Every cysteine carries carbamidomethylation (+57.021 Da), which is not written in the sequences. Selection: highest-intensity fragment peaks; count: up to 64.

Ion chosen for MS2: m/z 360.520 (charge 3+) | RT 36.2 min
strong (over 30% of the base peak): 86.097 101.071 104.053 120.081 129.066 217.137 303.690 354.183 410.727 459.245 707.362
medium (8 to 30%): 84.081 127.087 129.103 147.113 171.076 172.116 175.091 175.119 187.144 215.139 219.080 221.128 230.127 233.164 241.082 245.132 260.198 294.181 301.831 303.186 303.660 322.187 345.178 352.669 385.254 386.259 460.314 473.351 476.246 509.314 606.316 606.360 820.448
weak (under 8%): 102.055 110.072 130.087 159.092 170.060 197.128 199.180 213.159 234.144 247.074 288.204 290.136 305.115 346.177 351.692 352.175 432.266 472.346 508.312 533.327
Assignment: GAMLTFHFR
How sure: high
Chemical formula: C50H74N14O11S
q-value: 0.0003
From protein: Uncharacterized protein (PSYICH_LOCUS5004, A0A9P0CNE0)
Observed mass: 1078.538 Da
Peaks accounted for:
86.10: imm L/I
101.07: a_2+
104.05: imm M
110.07: imm H
120.08: imm F
129.07: b_2+
175.12: y_1+
187.14: int(LT-CO)
197.13: int(LT-H2O)
215.14: int(LT)
217.14: int(ML-CO)
230.13: y_3++
245.13: int(ML)
303.66: y_4++
322.19: y_2+
345.18: y_5-H2O++
346.18: int(MLT)
354.18: y_5++
410.73: y_6++
459.25: y_3+
476.25: y_7++
606.32: y_4+
707.36: y_5+
820.45: y_6+

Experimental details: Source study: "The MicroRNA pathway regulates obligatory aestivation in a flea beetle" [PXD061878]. Sample source (organism): Psylliodes chrysocephalus. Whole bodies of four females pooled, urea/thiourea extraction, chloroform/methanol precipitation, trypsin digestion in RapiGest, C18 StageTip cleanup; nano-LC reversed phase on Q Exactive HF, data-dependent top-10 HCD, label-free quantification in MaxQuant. Sample conditions: material: whole body, adult females (pool of 4). Proteins were subjected to digestion with trypsin. The technique used to fragment the peptides was HCD.